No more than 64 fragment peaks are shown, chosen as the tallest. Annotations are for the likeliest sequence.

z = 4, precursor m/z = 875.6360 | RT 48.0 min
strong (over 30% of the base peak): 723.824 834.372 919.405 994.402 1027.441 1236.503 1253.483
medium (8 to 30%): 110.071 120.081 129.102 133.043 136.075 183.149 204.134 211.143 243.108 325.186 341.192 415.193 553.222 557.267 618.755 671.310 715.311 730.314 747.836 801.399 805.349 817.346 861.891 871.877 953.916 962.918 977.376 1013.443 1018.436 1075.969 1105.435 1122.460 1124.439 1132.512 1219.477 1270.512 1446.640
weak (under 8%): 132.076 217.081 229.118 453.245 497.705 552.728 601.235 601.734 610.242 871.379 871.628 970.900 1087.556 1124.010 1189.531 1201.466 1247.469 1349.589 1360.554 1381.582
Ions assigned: y2 +GK at 204.134 | y3 +H at 341.192 | y5 +SE at 557.267 | y6 +N at 671.310 | y7 +Y at 834.372 | y8 +C(+57.02) at 994.402 | y8 2+ at 497.705 | y9 +Q at 1122.460 | y10 +N at 1236.503 | y10 2+ at 618.755 | y11 +I at 1349.589 | y12 +P at 1446.640 | y12 2+ at 723.824 | y19 2+ at 1124.010 | b3 +REE at 415.193 | b5 +WE at 730.314 | b6 +S at 817.346 | b7 +C(+57.02) at 977.376 | b8 +F at 1124.439 | b9 +E at 1253.483 | b10 +K at 1381.582 | b11 2+ +L at 747.836 | b12 2+ +D at 805.349 | b13 2+ +L at 861.891 | b14 2+ +D at 919.405 | b15 2+ +S at 962.918 | b16 2+ +E at 1027.441 | b17 2+ +P at 1075.969 | b18 2+ +I at 1132.512 | b19 2+ +N at 1189.531 | y1-H2O at 129.102 | y9-NH3 at 1105.435 | y9-H2O 2+ at 552.728 | y9-NH3 2+ at 553.222 | y10-NH3 at 1219.477 | y10-NH3 2+ at 610.242 | y12-NH3 2+ at 715.311 | b15-H2O 2+ at 953.916 | b16-H2O 2+ at 1018.436 | p-NH3 4+ at 871.379 | internal-PI-CO at 183.149 | internal-PI at 211.143 | internal-ES at 217.081 | internal-LD at 229.118 | internal-NQ at 243.108 | internal-PIN at 325.186 | internal-PINQ at 453.245 | immonium H at 110.071 | immonium F at 120.081 | immonium C(cam) at 133.043 | immonium Y at 136.075 | p-NH3 4+ isotope at 871.628 | p-NH3 4+ 2nd isotope at 871.877
What it could be:
* REEWESC(+57.02)FEKLDLDSEPINQC(+57.02)YNSEHGK - 0.99
Mods: carbamidomethylation on C7 and carbamidomethylation on C21
Formula: C148H219N41O54S2
Monoisotopic mass: 3498.5092 Da
Mass error: +1.6 ppm
Intensity explained: 92%
Backbone bonds with an ion: 22 of 27
Observed mass: 3498.515 Da

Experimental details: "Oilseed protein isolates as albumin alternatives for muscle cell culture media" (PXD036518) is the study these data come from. Sample conditions: organism: Glycine max; material: soybean protein isolate; extract: alkaline extraction, acid precipitation, soluble at pH 7.2, ultrafiltration 3 kDa. Proteins were digested with trypsin. MS/MS on Orbitrap Exploris 480, fragmentation by HCD.